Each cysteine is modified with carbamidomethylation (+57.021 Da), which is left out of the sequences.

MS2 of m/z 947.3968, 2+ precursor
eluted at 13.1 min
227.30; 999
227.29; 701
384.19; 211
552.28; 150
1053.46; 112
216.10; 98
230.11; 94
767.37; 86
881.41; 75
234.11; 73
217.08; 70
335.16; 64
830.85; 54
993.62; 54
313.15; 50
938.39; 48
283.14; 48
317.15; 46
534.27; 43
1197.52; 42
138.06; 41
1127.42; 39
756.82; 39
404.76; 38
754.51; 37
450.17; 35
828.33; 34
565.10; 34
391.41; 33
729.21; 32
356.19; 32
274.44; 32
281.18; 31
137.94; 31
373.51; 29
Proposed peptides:
1) APNTPASGANGDGSM(ox)SQTQS (confidence 90%)
Modifications: oxidation on M15
Share of listed intensity explained: 36%
Backbone bonds with an ion: 9 of 19
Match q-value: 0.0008
Protein match: Protease 1 (P15636)
Residues: 287-306
Taxon: Achromobacter lyticus
Observed mass: 1892.779 Da
Termini: one end was not made by the enzyme
Stretches of unproven order: A1-N3, P5-A6, S7-A9, G11-D12, G13-S14, M15-Q17, Q19-S20
Marked peaks: {"384.19": "b4", "552.28": "b6", "1053.46": "b12", "216.10": "y2-H2O", "767.37": "b9", "881.41": "b10", "234.11": "y2", "217.08": "y2-NH3", "335.16": "y3", "313.15": "int PNT", "938.39": "parent-H2O++", "283.14": "b3", "317.15": "y3-H2O", "534.27": "b6-H2O", "1197.52": "b14", "1127.42": "y11", "450.17": "int SM(ox)SQ", "356.19": "a4"}

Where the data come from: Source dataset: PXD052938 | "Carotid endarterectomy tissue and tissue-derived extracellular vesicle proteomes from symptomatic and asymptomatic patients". The material is from Homo sapiens. The protease used was trypsin. Instrument = Orbitrap Exploris 480; fragmentation = HCD.